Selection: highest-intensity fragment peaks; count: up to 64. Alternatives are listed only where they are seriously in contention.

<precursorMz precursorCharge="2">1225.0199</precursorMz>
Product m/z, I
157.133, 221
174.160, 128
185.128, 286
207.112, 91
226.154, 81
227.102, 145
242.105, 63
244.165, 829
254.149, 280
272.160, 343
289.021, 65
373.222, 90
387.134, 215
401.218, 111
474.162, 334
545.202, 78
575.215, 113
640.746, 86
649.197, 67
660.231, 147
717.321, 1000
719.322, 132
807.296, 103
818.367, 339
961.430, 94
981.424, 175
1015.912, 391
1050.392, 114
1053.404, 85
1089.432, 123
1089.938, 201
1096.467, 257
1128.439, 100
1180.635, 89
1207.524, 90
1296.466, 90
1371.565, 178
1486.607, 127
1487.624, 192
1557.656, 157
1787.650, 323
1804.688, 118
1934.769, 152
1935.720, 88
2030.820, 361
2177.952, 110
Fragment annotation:
| m/z | ion |
|---|---|
| 244.165 | y2 +PK |
| 717.321 | y6 |
| 818.367 | y7 +T |
| 981.424 | y8 +Y |
| 1096.467 | y9 +D |
| 1371.565 | y11 +FQ |
| 1486.607 | y12 +D |
| 1557.656 | y13 +A |
| 1804.688 | y15 +C(+57.02)S |
| 2030.820 | y17 +PE |
| 1015.912 | y17++ |
| 1089.432 | y18++ +F |
| 185.128 | b2 +AI |
| 272.160 | b3 +S |
| 226.154 | y2-H2O |
| 254.149 | b3-H2O |
| 401.218 | b4-H2O |
| 1207.524 | b11-H2O |
| 157.133 | a2 |
| 227.102 | PE internal |
| 387.134 | PEC(+57.02) internal |
| 474.162 | PEC(+57.02)S internal |
| 545.202 | PEC(+57.02)SA internal |
| 660.231 | PEC(+57.02)SAD internal |
| 1089.938 | y18++ iso1 |
Proposed peptide: AISFPEC(+57.02)SADFQDYTPC(+57.02)TDPK
Assignment confidence: firm
Mods: carbamidomethylation on C7 and carbamidomethylation on C17
Elemental formula: C106H153N25O38S2
Calculated monoisotopic mass: 2448.0250 Da
Precursor mass error: +0.1 ppm
Intensity explained: 73%
Neutral mass: 2448.025 Da

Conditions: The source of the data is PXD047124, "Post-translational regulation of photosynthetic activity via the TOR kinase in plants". In terms of species, the sample is from Nicotiana benthamiana. Conditions of this sample: material: leaf; treatment: biotin labelling; time: 30 min; extract: streptavidin enrichment of biotinylated proteins. Protease: trypsin. Acquisition: HCD on Q Exactive.